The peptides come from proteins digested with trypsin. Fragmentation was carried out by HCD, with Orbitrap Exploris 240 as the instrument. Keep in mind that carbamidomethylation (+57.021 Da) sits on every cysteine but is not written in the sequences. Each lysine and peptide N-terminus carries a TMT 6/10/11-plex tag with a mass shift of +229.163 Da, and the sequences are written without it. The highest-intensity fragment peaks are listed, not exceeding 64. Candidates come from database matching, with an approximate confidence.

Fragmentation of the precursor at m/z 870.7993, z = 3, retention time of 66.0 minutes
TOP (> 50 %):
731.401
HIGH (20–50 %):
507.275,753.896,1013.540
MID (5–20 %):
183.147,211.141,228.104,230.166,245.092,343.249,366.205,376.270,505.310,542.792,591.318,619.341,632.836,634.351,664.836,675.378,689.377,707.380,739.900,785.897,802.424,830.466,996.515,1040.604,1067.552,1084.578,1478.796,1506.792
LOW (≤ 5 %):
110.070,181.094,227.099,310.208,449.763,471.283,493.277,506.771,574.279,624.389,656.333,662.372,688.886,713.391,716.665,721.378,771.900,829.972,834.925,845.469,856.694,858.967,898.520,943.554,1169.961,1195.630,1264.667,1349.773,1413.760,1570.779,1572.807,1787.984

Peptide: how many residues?
Peptide length = 19 residues.

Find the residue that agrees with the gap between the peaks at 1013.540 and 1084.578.
The peaks are 71.038 apart, matching alanine (A) with residue mass 71.037.

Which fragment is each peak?
183.147: PL-CO internal
211.141: PL internal
227.099: EP internal
230.166: whole tag
245.092: PM[Oxidation] internal
310.208: PLV internal
343.249: b1
366.205: y4^2
376.270: y1
449.763: b6^2
505.310: y2
507.275: b7^2
542.792: b8^2
591.318: b9^2
624.389: b4-NH3
634.351: y3
664.836: b10^2
713.391: y4-H2O
721.378: b11^2
731.401: y4
785.897: b12^2
830.466: y5
898.520: b6
943.554: y6
996.515: b7-NH3
1013.540: b7
1040.604: y7
1067.552: b8-NH3
1084.578: b8
1264.667: b10-CH4SO
1506.792: b12-CH4SO
1570.779: b12

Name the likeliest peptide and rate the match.
LAARQEDAPM[Oxidation]IEPLVPEEK
How sure: 99%

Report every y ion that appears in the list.
y1, y2, y3, y4, y5, y6 and y7.

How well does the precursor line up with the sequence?
A theoretical m/z of 870.8120 puts the error at -14.5 ppm.

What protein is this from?
Isoform 7 of Band 4.1-like protein 3 (Epb41l3, Q9WV92-7), residues 575 to 593.